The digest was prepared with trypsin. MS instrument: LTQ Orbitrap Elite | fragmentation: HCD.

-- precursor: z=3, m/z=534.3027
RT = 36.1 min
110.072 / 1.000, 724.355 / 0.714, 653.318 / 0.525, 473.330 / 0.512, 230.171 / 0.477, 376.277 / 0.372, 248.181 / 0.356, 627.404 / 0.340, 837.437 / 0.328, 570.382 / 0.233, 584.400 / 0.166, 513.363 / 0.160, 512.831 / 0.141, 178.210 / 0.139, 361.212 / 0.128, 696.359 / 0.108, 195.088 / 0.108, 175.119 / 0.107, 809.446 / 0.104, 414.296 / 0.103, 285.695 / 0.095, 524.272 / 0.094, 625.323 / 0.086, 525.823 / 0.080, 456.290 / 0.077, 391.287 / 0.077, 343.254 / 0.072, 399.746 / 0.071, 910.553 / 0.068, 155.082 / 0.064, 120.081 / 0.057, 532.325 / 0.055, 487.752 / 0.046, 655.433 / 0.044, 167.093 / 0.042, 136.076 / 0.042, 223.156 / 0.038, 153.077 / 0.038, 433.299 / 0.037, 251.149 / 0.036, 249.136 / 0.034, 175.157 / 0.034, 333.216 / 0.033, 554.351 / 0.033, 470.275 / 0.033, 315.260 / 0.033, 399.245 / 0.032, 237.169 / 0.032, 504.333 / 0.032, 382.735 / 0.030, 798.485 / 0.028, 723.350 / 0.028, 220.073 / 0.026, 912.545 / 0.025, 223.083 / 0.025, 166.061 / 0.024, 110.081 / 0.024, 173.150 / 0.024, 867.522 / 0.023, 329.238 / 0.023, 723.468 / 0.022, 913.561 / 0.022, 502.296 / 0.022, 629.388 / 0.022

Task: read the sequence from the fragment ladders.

The precursor is at m/z 534.3027, its charge is 3+, and its neutral mass is 1599.886 Da.

Beginning at water plus a proton (19.018), read the y ions from the C-terminus:
y1 376.277: +357.259 = K(+229.16)
y2 473.330: +97.053 = P
y3 570.382: +97.052 = P
y4 627.404: +57.022 = G
From the final y ion to the whole peptide (MH+): 973.49 = a gap that this step does not resolve

b series, N-terminal end first, starting from the mass of a proton (1.007):
b1 361.212: +360.205 = M with the terminal +229.16
b2 524.272: +163.060 = Y
b3 653.318: +129.046 = E
b4 724.355: +71.037 = A
b5 837.437: +113.082 = L/I

Joining the ladders at b 837.437 and y 627.404: 137.06 = H

The spectrum is assigned to [+229.1629]-MYEALHGPPK[+229.1629], calculated mass 1599.885 Da. The mass differences alone cannot distinguish L from I.

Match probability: 0.99
Ions assigned:
| m/z | ion |
|---|---|
| 110.072 | Imm-H |
| 724.355 | b4 |
| 653.318 | b3 |
| 473.330 | y2 |
| 230.171 | intact tag |
| 376.277 | y1 |
| 627.404 | y4 |
| 837.437 | b5 |
| 570.382 | y3 |
| 361.212 | b1 |
| 696.359 | a4 |
| 195.088 | HG internal |
| 809.446 | a5 |
| 285.695 | y3²⁺ |
| 524.272 | b2 |
| 625.323 | a3 |
| 155.082 | GP internal |
| 487.752 | b6²⁺ |
| 167.093 | HG-CO internal |
| 136.076 | Imm-Y |
| 223.156 | LH-CO internal |
| 251.149 | LH internal |
| 333.216 | a1 |
| 237.169 | y2²⁺ |
| 382.735 | y5²⁺ |